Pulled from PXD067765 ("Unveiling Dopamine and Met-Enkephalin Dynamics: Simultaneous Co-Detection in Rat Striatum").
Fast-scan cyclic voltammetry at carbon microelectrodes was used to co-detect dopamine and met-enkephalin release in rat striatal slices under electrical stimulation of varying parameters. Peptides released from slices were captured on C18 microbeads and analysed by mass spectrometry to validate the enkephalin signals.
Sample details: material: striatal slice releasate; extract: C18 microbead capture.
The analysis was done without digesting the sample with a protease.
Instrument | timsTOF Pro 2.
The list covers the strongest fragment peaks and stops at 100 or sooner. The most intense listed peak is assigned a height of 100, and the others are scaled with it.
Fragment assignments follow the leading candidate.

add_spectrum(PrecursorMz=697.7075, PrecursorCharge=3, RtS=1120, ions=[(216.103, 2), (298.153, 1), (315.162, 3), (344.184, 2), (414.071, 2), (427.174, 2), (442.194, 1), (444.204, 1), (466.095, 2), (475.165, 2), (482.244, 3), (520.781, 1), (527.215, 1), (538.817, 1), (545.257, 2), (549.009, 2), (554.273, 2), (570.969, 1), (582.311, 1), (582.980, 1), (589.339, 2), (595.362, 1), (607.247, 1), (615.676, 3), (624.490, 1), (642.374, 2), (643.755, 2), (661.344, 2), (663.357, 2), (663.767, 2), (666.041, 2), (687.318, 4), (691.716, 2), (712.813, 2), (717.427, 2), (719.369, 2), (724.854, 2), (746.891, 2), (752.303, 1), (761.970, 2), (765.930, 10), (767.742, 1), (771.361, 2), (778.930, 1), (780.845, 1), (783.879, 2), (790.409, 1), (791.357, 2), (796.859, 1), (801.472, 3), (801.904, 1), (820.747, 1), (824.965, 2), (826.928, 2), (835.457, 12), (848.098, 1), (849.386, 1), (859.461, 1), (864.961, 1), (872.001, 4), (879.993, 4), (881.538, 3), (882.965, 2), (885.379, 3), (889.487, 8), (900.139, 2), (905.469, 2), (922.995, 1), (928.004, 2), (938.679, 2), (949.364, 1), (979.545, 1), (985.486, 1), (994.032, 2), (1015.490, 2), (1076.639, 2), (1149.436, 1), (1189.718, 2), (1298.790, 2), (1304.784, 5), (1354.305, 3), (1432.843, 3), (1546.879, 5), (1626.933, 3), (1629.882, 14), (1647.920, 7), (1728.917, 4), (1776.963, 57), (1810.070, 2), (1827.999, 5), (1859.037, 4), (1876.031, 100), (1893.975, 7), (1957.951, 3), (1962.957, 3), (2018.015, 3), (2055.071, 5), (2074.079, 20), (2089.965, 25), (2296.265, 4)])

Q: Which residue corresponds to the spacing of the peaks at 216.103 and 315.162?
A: Between the peaks lies a gap of 99.059, matching valine (V), for which the residue mass is 99.068.

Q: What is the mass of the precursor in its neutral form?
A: It is 2090.101 Da, since (m/z − 1.00728) × 3 gives that value.

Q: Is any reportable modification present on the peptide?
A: No, nothing to report.

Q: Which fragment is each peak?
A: y5 at 582.311, y8 +PGV at 835.457, y10 +LK at 1076.639, y10 2+ at 538.817, y11 +I at 1189.718, y11 2+ at 595.362, y14 +EDL at 1546.879, y15 +T at 1647.920, y16 +E at 1776.963, y17 +V at 1876.031, b2 +SQ at 216.103, b3 +V at 315.162, b4 +E at 444.204, b5 +T at 545.257, b9 at 1015.490, b17 2+ at 922.995, b18 2+ +I at 979.545, y15-H2O at 1629.882, y16-H2O 2+ at 879.993, y17-NH3 at 1859.037, y18-NH3 2+ at 994.032, b4-NH3 at 427.174, b8-NH3 at 885.379, b14-NH3 2+ at 746.891, b16-NH3 at 1728.917, b16-NH3 2+ at 864.961, b17-NH3 at 1827.999, parent-H2O 3+ at 691.716, internal-ETED at 475.165, internal-PGVVHV at 589.339

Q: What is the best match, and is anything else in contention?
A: SQVETEDLILKPGVVHVID - confident

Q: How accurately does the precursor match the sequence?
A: theoretical_mz=697.7159; error=-12.1 ppm.